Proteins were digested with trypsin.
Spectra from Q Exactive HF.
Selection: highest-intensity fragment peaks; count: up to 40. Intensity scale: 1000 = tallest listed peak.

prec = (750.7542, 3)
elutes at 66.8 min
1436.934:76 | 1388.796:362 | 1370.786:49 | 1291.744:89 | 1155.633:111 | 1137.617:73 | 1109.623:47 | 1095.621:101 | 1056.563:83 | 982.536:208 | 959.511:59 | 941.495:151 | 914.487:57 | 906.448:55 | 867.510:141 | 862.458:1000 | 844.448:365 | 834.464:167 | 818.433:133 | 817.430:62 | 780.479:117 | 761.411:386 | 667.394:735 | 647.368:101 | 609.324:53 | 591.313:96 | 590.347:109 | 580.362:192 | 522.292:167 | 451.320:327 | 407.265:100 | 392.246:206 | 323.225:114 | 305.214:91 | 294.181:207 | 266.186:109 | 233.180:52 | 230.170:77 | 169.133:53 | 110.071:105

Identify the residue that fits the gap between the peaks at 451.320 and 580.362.
The gap comes to 129.042. The residue that fits is glutamate (E), residue mass 129.043.

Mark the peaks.
internal PPV (294.18), intact tag (305.21), b1 (392.25), internal PPVI (407.27), y1 (451.32), internal PPVID (522.29), y2 (580.36), b3 (590.35), internal PPVIDS (609.32), b4 (647.37), y3 (667.39), b5 (761.41), y4 (780.48), a6 (834.46), b6-H2O (844.45), b6 (862.46), y5 (867.51), b7-H2O (941.50), b7 (959.51), y6 (982.54), b8 (1056.56), y7 (1095.62), b9-H2O (1137.62), b9 (1155.63), y9 (1291.74), y10-H2O (1370.79), y10 (1388.80)

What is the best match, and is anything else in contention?
[TMTpro]-SPTGNTPPVIDSISEK[TMTpro] [0.99]

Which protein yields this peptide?
Adenomatous polyposis coli protein (Apc, P70478), residues 2674 to 2689.

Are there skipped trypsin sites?
No.